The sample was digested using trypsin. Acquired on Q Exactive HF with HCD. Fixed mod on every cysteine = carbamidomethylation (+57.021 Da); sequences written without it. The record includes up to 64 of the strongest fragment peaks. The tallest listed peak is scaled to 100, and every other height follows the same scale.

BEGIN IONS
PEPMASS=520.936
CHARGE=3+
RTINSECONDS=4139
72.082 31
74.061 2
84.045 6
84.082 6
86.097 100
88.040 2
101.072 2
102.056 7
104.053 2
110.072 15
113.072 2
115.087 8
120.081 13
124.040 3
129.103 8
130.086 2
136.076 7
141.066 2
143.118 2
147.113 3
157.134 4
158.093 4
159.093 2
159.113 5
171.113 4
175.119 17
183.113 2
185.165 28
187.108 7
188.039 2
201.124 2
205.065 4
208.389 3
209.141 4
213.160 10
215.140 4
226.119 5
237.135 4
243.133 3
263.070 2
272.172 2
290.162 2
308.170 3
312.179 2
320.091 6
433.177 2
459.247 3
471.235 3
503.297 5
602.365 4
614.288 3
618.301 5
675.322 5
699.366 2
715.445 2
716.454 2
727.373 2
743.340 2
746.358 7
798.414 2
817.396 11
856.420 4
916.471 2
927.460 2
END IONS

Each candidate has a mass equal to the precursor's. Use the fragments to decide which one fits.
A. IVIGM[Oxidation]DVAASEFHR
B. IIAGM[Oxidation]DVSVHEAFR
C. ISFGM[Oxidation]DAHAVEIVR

Option: A; peptide: IVIGM[Oxidation]DVAASEFHR. Looking at matched b and y ions, we get 8 for A, 1 for B and 2 for C.

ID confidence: very high, 99%
Fragment ions:
86.097 imm. L/I
72.082 imm. V
185.165 a2
175.119 y1
110.072 imm. H
120.081 imm. F
817.396 y7
213.160 b2
746.358 y6
102.056 imm. E
320.091 int. GM[Oxidation]D
84.045 imm. E-H2O
675.322 y5
205.065 int. GM[Oxidation]
171.113 int. IG
158.093 y1-NH3
459.247 y3
433.177 int. IGM[Oxidation]D
104.053 imm. M
312.179 y2
263.070 int. M[Oxidation]D
143.118 int. IG-CO
916.471 y8
88.040 imm. D
Probably co-isolated: HVAYFPQIVSVAAR, charge 3, m/z 519.96; its peaks: b2 237.135, b3 308.170, b4 471.235, y5 503.297, y6 602.365, b5 618.301, y7 715.445